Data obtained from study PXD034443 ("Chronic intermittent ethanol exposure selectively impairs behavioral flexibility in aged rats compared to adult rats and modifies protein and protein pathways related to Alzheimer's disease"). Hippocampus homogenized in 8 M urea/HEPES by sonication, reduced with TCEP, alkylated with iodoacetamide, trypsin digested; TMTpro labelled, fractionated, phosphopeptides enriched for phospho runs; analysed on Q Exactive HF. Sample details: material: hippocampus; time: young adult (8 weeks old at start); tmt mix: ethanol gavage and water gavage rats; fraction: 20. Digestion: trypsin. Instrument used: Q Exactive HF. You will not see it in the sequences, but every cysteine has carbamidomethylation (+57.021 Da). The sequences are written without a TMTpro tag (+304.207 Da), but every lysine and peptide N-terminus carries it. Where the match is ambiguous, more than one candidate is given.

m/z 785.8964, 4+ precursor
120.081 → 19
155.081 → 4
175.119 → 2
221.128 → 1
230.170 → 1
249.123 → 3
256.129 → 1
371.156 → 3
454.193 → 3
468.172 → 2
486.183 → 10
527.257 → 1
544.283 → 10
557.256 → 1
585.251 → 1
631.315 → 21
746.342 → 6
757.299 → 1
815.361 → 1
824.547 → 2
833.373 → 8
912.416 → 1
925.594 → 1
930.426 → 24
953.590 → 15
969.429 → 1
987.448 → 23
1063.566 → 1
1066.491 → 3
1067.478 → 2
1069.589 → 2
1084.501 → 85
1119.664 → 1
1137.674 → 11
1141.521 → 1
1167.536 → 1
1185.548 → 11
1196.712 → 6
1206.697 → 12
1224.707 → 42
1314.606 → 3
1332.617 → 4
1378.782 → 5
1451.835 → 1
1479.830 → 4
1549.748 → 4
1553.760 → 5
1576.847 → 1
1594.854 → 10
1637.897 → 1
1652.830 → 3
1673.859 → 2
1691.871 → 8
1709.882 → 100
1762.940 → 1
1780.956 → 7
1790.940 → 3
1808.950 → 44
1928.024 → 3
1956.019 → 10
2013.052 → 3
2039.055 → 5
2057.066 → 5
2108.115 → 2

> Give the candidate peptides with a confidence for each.
SKEPSSPGTDDVFTPGPSDSPGSQR (very strong, 99%)

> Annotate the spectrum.
175.119 = y1; 544.283 = y5; 631.315 = y6; 746.342 = y7; 833.373 = y8; 930.426 = y9; 987.448 = y10; 1084.501 = y11; 1185.548 = y12; 1332.617 = y13; 824.547 = b2; 953.590 = b3; 1137.674 = b5; 1224.707 = b6; 1378.782 = b8; 1479.830 = b9; 1594.854 = b10; 1709.882 = b11; 1808.950 = b12; 1956.019 = b13; 2057.066 = b14; 527.257 = y5-NH3; 815.361 = y8-H2O; 912.416 = y9-H2O; 969.429 = y10-H2O; 1066.491 = y11-H2O; 1067.478 = y11-NH3; 1167.536 = y12-H2O; 1314.606 = y13-H2O; 1119.664 = b5-H2O; 1206.697 = b6-H2O; 1576.847 = b10-H2O; 1691.871 = b11-H2O; 1790.940 = b12-H2O; 2039.055 = b14-H2O; 925.594 = a3; 1196.712 = a6; 1451.835 = a9; 1780.956 = a12; 1928.024 = a13; 155.081 = int. PG; 221.128 = int. FT-CO; 249.123 = int. FT; 256.129 = int. PGT; 371.156 = int. PGTD; 454.193 = int. PGPSD; 486.183 = int. PGTDD; 585.251 = int. PGTDDV; 120.081 = Imm-F

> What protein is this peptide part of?
Sodium/hydrogen exchanger 1 (Slc9a1, P26431), residues 771 to 795.

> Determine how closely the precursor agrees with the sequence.
Calculated m/z 785.8962 implies an error of +0.3 ppm.